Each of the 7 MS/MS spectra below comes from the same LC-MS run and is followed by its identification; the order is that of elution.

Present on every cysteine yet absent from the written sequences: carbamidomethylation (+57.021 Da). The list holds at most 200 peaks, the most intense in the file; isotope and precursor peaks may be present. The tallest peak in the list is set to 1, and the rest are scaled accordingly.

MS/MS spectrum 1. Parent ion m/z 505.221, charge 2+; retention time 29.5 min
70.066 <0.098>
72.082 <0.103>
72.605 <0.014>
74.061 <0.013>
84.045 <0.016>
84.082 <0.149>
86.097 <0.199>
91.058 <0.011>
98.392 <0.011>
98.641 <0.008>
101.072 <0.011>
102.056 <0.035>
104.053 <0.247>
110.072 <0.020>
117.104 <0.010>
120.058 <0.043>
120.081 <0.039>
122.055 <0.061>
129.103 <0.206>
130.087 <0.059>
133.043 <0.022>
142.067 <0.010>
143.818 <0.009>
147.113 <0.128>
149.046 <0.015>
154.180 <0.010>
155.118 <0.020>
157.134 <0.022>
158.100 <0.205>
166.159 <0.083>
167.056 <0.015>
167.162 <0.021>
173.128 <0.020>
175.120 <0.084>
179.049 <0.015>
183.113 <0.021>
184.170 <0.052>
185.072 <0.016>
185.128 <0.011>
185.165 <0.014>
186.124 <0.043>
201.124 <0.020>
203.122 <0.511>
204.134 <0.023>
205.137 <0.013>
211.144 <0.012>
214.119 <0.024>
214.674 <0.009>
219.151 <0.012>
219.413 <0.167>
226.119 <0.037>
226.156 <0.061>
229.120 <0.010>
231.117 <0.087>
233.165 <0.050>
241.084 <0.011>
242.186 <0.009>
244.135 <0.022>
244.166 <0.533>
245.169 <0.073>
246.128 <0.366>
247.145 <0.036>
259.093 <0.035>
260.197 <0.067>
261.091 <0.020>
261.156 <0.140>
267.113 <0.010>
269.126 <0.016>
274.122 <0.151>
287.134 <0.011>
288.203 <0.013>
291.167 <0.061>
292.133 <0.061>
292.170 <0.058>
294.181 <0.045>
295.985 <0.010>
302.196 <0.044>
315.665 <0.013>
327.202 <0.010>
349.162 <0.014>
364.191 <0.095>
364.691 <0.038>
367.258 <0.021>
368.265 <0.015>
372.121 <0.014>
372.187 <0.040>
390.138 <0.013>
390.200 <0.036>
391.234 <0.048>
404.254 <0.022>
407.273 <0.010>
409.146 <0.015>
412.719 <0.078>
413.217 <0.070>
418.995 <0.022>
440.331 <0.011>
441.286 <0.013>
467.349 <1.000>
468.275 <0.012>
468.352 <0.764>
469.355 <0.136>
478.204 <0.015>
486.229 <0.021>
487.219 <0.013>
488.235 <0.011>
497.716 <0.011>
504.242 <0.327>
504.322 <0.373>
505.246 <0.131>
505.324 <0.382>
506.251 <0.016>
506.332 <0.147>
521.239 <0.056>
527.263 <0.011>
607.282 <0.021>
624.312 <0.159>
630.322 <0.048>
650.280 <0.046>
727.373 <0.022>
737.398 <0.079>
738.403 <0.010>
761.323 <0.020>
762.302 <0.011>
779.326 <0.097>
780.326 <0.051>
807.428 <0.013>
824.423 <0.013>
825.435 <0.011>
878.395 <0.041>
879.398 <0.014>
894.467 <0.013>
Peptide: MVEEMENK
Confidence in the match: confident, 99%
Backbone bonds with an ion: 7 of 7
Organism: Drosophila melanogaster
What each peak is:
a2 203.122
immonium M 104.053
y1-H2O 129.103
immonium K-NH3 84.082
y2 261.156
y1 147.113
immonium V 72.082
y6 779.326
b2 231.117
y1-NH3 130.087
y4 521.239
y6 13C 780.326
y5 650.280
y7 878.395
y3-H2O 372.187
y3 390.200
immonium E 102.056
immonium E-H2O 84.045
y7 13C 879.398
y6-NH3 762.302

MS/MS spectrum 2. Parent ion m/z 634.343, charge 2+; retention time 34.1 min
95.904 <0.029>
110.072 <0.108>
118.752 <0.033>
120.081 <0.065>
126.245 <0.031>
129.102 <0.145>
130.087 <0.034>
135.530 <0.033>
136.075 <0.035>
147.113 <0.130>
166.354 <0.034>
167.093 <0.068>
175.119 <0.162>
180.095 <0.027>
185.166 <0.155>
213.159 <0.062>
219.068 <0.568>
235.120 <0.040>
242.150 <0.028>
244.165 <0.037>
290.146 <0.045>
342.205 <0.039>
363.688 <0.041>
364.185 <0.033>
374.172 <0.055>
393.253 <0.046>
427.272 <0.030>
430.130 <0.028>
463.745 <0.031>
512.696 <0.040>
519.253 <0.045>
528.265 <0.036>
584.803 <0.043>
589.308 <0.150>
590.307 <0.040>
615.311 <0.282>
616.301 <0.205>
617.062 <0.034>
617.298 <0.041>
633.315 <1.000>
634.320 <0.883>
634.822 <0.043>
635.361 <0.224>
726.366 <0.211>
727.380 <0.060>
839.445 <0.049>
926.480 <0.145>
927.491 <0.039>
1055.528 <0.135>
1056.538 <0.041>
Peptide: VLESLHSNNVR
Confidence in the match: confident, 99%
Backbone bonds with an ion: 7 of 10
Organism: Drosophila melanogaster
What each peak is:
y6 726.366
y1 175.119
a2 185.166
y5 589.308
y8 926.480
y9 1055.528
immonium H 110.072
b2 213.159
y7 839.445
y9-H2O++ 519.253
y10++ 584.803
y6++ 363.688
y9 13C 1056.538
y5 13C 590.307
b3 342.205
y8 13C 927.491
y9++ 528.265
y8++ 463.745

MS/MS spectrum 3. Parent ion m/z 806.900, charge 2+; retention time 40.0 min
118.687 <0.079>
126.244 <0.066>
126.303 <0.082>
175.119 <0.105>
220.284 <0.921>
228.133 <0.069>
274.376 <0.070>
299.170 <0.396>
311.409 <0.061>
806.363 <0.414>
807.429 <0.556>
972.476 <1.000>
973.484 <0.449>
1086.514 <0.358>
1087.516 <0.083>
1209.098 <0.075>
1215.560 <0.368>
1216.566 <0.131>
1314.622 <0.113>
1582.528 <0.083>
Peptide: IGQVENPQENDTIR
Confidence in the match: probable, 90%
Backbone bonds with an ion: 5 of 13
Organism: Drosophila melanogaster
What each peak is:
y8 972.476
y8 13C 973.484
b3 299.170
y10 1215.560
y9 1086.514
y10 13C 1216.566
y11 1314.622
y1 175.119
y9 13C 1087.516
internal QV 228.133

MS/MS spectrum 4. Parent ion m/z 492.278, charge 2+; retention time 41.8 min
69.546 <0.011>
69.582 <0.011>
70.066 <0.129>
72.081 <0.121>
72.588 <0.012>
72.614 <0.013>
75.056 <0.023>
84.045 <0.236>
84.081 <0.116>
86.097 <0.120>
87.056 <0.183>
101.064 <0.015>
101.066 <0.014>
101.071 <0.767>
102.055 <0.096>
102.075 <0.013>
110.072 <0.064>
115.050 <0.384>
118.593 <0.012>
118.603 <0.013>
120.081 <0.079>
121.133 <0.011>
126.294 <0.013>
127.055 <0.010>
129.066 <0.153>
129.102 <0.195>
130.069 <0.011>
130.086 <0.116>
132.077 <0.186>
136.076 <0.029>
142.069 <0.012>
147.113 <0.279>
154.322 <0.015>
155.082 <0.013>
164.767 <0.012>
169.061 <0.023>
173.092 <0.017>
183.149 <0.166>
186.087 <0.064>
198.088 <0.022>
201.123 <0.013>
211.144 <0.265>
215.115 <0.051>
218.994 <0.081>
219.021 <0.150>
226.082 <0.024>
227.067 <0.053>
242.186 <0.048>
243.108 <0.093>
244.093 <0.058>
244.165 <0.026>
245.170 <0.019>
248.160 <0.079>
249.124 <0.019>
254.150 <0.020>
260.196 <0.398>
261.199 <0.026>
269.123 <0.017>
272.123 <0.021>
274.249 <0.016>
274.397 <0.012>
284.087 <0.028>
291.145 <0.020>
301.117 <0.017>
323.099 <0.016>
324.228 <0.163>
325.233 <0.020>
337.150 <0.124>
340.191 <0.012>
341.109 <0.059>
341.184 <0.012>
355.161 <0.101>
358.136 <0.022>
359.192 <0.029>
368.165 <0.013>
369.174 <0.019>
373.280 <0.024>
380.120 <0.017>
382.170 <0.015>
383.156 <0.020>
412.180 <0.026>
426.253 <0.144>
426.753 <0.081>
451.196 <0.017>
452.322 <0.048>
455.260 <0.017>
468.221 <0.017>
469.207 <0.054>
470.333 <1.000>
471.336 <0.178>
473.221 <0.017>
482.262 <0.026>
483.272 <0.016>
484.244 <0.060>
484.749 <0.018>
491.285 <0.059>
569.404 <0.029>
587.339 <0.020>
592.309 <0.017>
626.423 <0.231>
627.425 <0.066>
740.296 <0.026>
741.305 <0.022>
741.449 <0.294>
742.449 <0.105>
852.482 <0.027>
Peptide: GGQDGVPILK
Confidence in the match: confident, 99%
Backbone bonds with an ion: 8 of 9
What each peak is:
y4 470.333
immonium Q 101.071
y2 260.196
b2 115.050
y7 741.449
y1 147.113
internal PI 211.144
immonium Q-NH3 84.045
y6 626.423
y1-H2O 129.102
a2 87.056
y4 13C 471.336
internal PI-CO 183.149
internal PIL 324.228
y8-H2O++ 426.253
immonium P 70.066
immonium V 72.081
immonium L/I 86.097
y1-NH3 130.086
immonium K-NH3 84.081
y7 13C 742.449
b3 243.108
y8-H2O++ 13C 426.753
y6 13C 627.425
internal GQ 186.087
b4-NH3 341.109
internal QD 244.093
a3 215.115
y4-H2O 452.322
y2-H2O 242.186
y5 569.404
y8-NH3 852.482
y2 13C 261.199
b3-NH3 226.082
y3 373.280
b4 358.136
internal DGV 272.123
internal GVP 254.150
internal PIL 13C 325.233
internal DGVP 369.174
parent-H2O++ 483.272
immonium Q 13C 102.075

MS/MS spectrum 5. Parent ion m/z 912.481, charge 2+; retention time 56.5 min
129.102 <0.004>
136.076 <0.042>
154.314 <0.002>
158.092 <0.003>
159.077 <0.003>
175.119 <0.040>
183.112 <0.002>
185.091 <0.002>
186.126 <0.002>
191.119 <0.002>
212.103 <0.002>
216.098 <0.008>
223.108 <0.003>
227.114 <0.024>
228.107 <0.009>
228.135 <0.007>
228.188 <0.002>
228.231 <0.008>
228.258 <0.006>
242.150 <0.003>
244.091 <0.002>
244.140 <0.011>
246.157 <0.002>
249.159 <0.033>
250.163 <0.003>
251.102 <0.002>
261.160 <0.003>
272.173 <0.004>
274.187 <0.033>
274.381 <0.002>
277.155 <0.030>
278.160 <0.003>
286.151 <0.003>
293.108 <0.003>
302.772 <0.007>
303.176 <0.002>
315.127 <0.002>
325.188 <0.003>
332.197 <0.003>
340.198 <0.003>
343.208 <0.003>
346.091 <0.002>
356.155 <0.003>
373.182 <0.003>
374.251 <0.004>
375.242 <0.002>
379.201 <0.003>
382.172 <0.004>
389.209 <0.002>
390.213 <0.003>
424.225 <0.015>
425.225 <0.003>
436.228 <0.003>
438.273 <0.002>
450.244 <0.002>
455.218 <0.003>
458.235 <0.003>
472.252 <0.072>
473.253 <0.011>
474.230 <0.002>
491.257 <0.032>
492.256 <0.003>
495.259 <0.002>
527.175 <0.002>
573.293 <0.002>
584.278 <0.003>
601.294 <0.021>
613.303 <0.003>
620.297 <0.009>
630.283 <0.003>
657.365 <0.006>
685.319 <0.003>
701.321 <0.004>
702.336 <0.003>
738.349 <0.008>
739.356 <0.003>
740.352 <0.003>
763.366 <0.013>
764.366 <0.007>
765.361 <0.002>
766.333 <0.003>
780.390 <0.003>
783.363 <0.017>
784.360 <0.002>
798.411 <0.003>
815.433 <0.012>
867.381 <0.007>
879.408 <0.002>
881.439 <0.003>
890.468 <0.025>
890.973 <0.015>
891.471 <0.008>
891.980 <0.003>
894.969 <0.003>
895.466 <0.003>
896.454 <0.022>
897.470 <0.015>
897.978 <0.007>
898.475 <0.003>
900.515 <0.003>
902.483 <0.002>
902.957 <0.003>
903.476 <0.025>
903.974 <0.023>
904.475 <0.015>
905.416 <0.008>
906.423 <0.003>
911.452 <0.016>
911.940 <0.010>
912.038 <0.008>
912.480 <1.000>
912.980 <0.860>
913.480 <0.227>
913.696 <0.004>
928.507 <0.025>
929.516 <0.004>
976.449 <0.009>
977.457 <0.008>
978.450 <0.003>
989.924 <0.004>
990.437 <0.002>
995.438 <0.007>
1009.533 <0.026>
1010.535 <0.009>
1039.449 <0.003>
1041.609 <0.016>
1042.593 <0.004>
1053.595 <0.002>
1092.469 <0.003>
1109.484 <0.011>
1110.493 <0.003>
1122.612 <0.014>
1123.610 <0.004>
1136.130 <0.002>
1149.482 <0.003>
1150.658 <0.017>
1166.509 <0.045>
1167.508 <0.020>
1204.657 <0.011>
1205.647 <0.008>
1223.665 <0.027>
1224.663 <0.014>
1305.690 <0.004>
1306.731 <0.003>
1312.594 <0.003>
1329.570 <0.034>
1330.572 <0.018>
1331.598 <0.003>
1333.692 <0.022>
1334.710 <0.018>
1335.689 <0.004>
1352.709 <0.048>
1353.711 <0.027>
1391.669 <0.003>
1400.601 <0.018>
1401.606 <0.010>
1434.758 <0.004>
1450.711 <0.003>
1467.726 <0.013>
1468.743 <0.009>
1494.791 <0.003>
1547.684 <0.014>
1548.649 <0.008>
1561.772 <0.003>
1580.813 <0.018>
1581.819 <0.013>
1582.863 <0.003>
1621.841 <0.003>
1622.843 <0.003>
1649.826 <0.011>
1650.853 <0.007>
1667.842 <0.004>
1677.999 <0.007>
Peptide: SRLDETIILYETSQR
Confidence in the match: confident, 99%
Backbone bonds with an ion: 13 of 14
Organism: Drosophila melanogaster
What each peak is:
parent++ 912.480
parent++ 13C 912.980
parent++ 13C2 913.480
b4 472.252
y11 1352.709
immonium Y 136.076
y1 175.119
internal LY-CO 249.159
y4 491.257
internal LY 277.155
y11 13C 1353.711
y10 1223.665
y8 1009.533
parent-H2O++ 903.476
b8 928.507
b2-NH3 227.114
parent-H2O++ 13C 903.974
b11 1333.692
y7 896.454
b5 601.294
y13 1580.813
y6 783.363
b9 1041.609
parent-H2O++ 13C2 904.475
y9 1122.612
y10 13C 1224.663
y12 1467.726
y13 13C 1581.819
b7 815.433
b4 13C 473.253
b14 1649.826
b2 244.140
b10 1204.657
y5 620.297
y8 13C 1010.535
internal SQ 216.098
b8 13C 929.516
y9 13C 1123.610
y11-NH3 1335.689
b12 1434.758
y3 390.213
b6-NH3 685.319
y2-NH3 286.151
y4 13C 492.256
b5-NH3 584.278
y6-NH3 766.333
a14 1621.841
y1-NH3 158.092
b7-NH3 798.411
b6 702.336
y3-NH3 373.182
a8 900.515
b4-NH3 455.218
internal LY 13C 278.160
y12-NH3 1450.711
b3-NH3 340.198
a14 13C 1622.843
internal LY-CO 13C 250.163
y7-NH3 879.408
y2 303.176
y4-NH3 474.230
y6 13C 784.360

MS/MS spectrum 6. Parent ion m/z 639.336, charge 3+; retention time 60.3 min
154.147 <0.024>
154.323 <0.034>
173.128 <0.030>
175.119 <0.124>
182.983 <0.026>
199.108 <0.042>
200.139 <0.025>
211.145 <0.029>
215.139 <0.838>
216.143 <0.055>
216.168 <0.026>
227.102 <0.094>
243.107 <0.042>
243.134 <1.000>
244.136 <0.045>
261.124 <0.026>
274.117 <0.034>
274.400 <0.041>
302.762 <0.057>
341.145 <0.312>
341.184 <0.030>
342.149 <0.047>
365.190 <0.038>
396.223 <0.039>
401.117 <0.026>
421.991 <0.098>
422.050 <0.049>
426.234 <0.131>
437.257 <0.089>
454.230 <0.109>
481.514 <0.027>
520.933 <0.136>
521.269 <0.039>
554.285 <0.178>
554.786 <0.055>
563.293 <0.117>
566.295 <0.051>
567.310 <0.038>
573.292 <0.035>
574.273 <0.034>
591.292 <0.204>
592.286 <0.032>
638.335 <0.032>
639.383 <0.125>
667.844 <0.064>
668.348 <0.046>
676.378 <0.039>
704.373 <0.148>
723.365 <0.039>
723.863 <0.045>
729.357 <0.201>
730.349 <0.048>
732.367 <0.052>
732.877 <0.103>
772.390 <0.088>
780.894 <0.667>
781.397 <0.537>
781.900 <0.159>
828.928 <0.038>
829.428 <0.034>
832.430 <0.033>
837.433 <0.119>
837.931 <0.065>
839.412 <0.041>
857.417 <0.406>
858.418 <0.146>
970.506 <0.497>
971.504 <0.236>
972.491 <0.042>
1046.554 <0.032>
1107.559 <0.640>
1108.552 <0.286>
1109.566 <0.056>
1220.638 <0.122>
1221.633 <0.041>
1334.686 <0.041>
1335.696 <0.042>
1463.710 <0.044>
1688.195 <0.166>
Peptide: IELPENLHIQYEYVR
Confidence in the match: confident, 99%
Backbone bonds with an ion: 12 of 14
Organism: Drosophila melanogaster
What each peak is:
b2 243.134
a2 215.139
y12++ 780.894
y8 1107.559
y12++ 13C 781.397
y7 970.506
y6 857.417
internal PEN 341.145
y8 13C 1108.552
y7 13C 971.504
internal PENLH 591.292
y5 729.357
y8++ 554.285
y12++ 13C2 781.900
internal PENLHI 704.373
y6 13C 858.418
y12+++ 520.933
y1 175.119
y9 1220.638
y13++ 837.433
internal LPEN 454.230
internal PE 227.102
y3 437.257
y12-NH3++ 772.390
y13++ 13C 837.931
y10++ 667.844
y8++ 13C 554.786
a2 13C 216.143
y11++ 732.367
y4 566.295
internal PEN 13C 342.149
y10++ 13C 668.348
y11-NH3++ 723.863
b2 13C 244.136
y11 1463.710
y10 13C 1335.696
internal PE-CO 199.108
y9 13C 1221.633
y10 1334.686
y6-H2O 839.412
y11-H2O++ 723.365
y12+++ 13C 521.269
internal NLH 365.190
y13-NH3++ 828.928
y13-NH3++ 13C 829.428
internal LP 211.145

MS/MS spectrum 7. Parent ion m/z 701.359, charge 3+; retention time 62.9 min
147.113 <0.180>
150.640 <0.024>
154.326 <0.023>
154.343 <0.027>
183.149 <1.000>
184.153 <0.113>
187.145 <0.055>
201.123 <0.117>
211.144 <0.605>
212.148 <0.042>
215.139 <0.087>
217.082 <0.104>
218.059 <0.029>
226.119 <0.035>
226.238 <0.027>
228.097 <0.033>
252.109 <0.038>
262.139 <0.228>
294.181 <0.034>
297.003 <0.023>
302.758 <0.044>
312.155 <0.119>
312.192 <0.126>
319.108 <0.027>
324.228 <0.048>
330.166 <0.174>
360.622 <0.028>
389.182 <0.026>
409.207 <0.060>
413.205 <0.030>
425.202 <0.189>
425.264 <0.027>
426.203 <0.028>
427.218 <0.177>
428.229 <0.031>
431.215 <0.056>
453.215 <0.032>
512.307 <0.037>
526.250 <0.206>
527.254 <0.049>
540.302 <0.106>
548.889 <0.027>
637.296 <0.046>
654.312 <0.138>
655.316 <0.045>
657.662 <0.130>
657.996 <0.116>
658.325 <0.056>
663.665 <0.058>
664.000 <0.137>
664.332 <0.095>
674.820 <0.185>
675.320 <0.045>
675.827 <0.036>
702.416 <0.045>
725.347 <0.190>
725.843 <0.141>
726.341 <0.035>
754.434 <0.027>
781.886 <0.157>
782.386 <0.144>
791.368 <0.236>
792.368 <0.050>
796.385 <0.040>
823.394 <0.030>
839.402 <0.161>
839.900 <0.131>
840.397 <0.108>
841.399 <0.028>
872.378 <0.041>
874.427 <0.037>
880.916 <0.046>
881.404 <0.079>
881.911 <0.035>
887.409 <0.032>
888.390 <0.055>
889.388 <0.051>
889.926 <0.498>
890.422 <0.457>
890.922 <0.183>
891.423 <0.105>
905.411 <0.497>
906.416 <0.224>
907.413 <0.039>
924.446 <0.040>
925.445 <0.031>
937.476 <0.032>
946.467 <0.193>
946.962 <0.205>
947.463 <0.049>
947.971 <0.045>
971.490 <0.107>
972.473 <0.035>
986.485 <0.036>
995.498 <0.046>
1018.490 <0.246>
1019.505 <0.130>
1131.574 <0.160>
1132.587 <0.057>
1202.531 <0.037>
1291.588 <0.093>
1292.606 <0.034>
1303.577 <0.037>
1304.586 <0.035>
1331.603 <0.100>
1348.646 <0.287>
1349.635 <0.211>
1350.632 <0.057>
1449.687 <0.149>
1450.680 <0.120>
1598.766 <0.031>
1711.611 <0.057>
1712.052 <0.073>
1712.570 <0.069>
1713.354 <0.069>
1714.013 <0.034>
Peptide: LPLTDLTGCLINHQTYDK
Confidence in the match: confident, 99%
Backbone bonds with an ion: 17 of 17
Organism: Drosophila melanogaster
What each peak is:
a2 183.149
b2 211.144
y15++ 889.926
y7 905.411
y15++ 13C 890.422
y11 1348.646
y8 1018.490
y6 791.368
y2 262.139
y7 13C 906.416
y4 526.250
y16++ 13C 946.962
y16++ 946.467
y12++ 725.347
y3 425.202
y11++ 674.820
y15++ 13C2 890.922
y1 147.113
internal PLTD 427.218
internal LTD 330.166
y14++ 839.402
y9 1131.574
y13++ 781.886
y12 1449.687
y13++ 13C 782.386
y12++ 13C 725.843
y5 654.312
y17+++ 13C 664.000
y14++ 13C 839.900
internal PLT 312.192
y12 13C 1450.680
internal LTD-H2O 312.155
a2 13C 184.153
y14++ 13C2 840.397
b9 971.490
b5 540.302
y15++ 13C3 891.423
internal TD 217.082
y11-NH3 1331.603
y17+++ 13C2 664.332
y10 1291.588
internal LT 215.139
y15-NH3++ 881.404
y17+++ 663.665
internal TDLT 431.215
internal LT-CO 187.145
y7-NH3 888.390
y7-NH3 13C 889.388
y6 13C 792.368
y16++ 13C2 947.463
y4 13C 527.254
b3 324.228
y10-H2O++ 637.296
y15-H2O++ 880.916
y11++ 13C 675.320
y5 13C 655.316
y16++ 13C3 947.971
b2 13C 212.148
y7 13C2 907.413
internal NH 252.109
a5 512.307
y17-NH3++ 986.485
y11++ 13C2 675.827
y15-NH3++ 13C 881.911
y12++ 13C2 726.341
internal PLT-H2O 294.181
y16-H2O++ 937.476
y7-H2O 887.409
y7++ 453.215
internal GC 218.059
y3 13C 426.203
b7 754.434
internal TGC 319.108

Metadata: Sample organism: Drosophila melanogaster. Sample conditions: material: flight muscle. Digestion was done with trypsin. Measured on Q Exactive HF (HCD).